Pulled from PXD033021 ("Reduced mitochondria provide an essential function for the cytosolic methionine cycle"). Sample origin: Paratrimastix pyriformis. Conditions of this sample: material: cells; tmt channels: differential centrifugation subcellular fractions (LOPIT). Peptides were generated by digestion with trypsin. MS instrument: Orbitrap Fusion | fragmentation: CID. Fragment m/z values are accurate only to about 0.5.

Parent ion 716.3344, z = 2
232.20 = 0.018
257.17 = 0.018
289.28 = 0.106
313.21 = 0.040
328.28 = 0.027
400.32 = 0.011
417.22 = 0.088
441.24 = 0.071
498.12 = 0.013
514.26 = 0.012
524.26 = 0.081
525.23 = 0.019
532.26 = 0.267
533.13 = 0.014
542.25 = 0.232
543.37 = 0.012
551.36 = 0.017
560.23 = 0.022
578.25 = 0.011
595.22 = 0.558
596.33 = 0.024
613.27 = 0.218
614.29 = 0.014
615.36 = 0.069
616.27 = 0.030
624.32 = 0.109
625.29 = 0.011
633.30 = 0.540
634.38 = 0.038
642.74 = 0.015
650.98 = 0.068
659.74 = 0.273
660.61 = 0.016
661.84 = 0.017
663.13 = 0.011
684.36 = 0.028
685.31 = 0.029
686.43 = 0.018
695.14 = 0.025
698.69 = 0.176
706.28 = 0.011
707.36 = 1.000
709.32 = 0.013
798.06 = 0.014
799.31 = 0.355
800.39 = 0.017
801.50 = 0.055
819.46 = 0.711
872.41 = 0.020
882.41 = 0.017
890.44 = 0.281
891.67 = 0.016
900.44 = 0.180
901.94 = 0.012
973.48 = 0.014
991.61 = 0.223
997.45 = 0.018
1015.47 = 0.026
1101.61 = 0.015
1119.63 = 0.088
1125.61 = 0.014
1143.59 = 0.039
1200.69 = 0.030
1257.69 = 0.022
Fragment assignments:
232.20 → y2 +GR
289.28 → y3 +G
417.22 → y4 +Q
532.26 → y5 +D
633.30 → y6 +T
819.46 → y7 +W
890.44 → y8 +A
991.61 → y9 +T
1119.63 → y10 +Q
560.23 → y10++
624.32 → y11++ +Q
659.74 → y12++ +A
313.21 → b3 +(+42.01)-AAQ
441.24 → b4 +Q
542.25 → b5 +T
613.27 → b6 +A
799.31 → b7 +W
900.44 → b8 +T
1015.47 → b9 +D
1143.59 → b10 +Q
1200.69 → b11 +G
1257.69 → b12 +G
615.36 → y6-H2O
801.50 → y7-H2O
650.98 → y12-H2O++
524.26 → b5-H2O
595.22 → b6-H2O
707.36 → p-H2O++
533.13 → y5 isotope
543.37 → b5 isotope
614.29 → b6 isotope
634.38 → y6 isotope
800.39 → b7 isotope
Likeliest peptide: (+42.01)-AAQQTAWTDQGGR
ID confidence: 0.99
Other possibilities: n/a
Mods: acetylation on the N-terminus
Molecular formula: C59H90N20O22
Monoisotopic mass: 1430.6539 Da
Error: +0.3 ppm
Explained intensity: 89%
Bonds covered: 12 of 12
Source protein: V-type proton ATPase subunit G (PAPYR_2501, A0ABQ8URV0)
Taxon: Paratrimastix pyriformis
Measured neutral mass: 1430.654 Da
Order not fixed by the main ion series: none